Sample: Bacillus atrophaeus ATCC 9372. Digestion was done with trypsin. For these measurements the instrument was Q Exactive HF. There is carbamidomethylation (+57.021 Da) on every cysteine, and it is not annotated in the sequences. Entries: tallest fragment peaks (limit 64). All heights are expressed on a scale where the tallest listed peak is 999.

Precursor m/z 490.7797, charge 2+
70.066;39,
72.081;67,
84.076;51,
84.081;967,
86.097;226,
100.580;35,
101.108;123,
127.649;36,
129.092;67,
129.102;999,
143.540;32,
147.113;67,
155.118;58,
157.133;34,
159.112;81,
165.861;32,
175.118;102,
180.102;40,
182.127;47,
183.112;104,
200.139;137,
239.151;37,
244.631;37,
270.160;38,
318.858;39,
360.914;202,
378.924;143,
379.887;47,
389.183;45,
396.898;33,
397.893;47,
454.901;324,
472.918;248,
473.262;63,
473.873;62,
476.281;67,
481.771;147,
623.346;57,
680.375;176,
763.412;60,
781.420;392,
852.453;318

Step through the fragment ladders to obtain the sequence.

Taking the precursor at m/z 490.7797 with its charge of 2+, we get a neutral mass of 979.545 Da.

y series, C-terminal residue first, counted from water plus a proton (19.018):
y1 175.118: +156.100 = R
y? 476.281: +301.163 = a stretch of undetermined residues
y? 623.346: +147.065 = F
y? 680.375: +57.029 = G
y? 781.420: +101.045 = T
y? 852.453: +71.033 = A
Last y -> MH+ (whole peptide): 128.10 = K

What the steps support is KATGF<301.163>R; they leave the rest open.

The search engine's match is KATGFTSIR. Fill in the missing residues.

Gap 301.163 -> TSI (301.164)
The peptide's calculated mass is 979.545 Da.

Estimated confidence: 99%
Peak identities:
| m/z | ion |
|---|---|
| 84.081 | imm K-NH3 |
| 86.097 | imm L/I |
| 101.108 | a1 |
| 175.118 | y1 |
| 182.127 | b2-H2O |
| 183.112 | b2-NH3 |
| 200.139 | b2 |
| 244.631 | b5-NH3++ |
| 476.281 | y4 |
| 481.771 | precursor-H2O++ |
| 623.346 | y5 |
| 680.375 | y6 |
| 763.412 | y7-H2O |
| 781.420 | y7 |
| 852.453 | y8 |